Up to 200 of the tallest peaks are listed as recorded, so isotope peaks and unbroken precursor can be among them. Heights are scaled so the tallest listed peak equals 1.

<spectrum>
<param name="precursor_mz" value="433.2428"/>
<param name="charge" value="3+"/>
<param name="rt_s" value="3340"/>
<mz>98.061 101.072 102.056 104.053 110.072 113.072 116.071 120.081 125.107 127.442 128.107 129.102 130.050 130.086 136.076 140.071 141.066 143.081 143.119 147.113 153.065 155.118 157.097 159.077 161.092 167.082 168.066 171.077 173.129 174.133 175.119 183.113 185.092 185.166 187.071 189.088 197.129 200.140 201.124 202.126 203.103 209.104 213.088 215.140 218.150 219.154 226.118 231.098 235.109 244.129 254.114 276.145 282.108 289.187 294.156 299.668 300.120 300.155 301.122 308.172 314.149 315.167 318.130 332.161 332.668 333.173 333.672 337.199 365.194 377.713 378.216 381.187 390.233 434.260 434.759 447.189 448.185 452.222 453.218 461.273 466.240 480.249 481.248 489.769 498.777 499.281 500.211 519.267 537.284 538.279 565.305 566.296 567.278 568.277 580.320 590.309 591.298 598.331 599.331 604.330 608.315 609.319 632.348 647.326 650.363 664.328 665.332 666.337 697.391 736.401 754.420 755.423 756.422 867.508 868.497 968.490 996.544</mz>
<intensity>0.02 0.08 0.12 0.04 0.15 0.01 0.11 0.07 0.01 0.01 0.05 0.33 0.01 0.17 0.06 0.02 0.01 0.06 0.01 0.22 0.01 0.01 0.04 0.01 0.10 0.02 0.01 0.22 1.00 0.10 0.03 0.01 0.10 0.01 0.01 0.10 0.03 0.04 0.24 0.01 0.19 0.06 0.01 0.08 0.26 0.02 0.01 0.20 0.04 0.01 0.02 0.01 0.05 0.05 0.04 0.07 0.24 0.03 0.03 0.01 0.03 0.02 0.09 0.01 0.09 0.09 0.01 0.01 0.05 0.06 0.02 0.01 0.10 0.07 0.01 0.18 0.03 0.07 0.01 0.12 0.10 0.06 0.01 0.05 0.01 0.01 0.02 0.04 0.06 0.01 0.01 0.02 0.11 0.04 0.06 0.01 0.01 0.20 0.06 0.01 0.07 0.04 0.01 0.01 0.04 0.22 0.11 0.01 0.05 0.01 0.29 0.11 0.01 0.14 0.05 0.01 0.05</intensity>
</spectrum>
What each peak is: imm(E) 102.06 | imm(H) 110.07 | y1-H2O 129.10 | y1-NH3 130.09 | AA internal 143.08 | y1 147.11 | GV internal 157.10 | ST-CO internal 161.09 | ST-H2O internal 171.08 | a2 173.13 | a2+i 174.13 | b2-H2O 183.11 | ST internal 189.09 | y2-H2O 200.14 | b2 201.12 | b2+i 202.13 | TE-CO internal 203.10 | HA internal 209.10 | TE-H2O internal 213.09 | y2 218.15 | y2+i 219.15 | ATA-H2O internal 226.12 | TE internal 231.10 | ATA internal 244.13 | y3 289.19 | GVH internal 294.16 | y6^2 299.67 | STE-H2O internal 300.12 | EIG internal 300.16 | STE-H2O internal+i 301.12 | VHA internal 308.17 | ATAA internal 315.17 | STE internal 318.13 | GVHA internal 365.19 | y8^2 377.71 | y8^2+i 378.22 | HATA internal 381.19 | y4 390.23 | y5 461.27 | y10-H2O^2 489.77 | y10^2 498.78 | y10^2+i 499.28 | y6-H2O 580.32 | y6 598.33 | y6+i 599.33 | y7 697.39 | y8 754.42 | y8+i 755.42 | y8+2i 756.42 | y9 867.51 | y10 996.54
Best candidate: ISTEIGVHATAAK (0.99)
Calculated mass: 1296.7038 Da
Bond coverage: 11 of 12
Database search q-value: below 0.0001
Taxon: Glycine max
Neutral mass: 1296.707 Da
Stretches of unproven order: I1-S2

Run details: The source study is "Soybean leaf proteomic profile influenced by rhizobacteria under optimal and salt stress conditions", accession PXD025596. The sample was taken from Glycine max. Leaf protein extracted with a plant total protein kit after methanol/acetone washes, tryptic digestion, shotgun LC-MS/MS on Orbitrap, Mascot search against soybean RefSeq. Conditions of this sample: material: leaf; setting: growth chamber, vermiculite; time: 28 days after planting. Protein digestion was performed with trypsin. These spectra were measured on Q Exactive HF.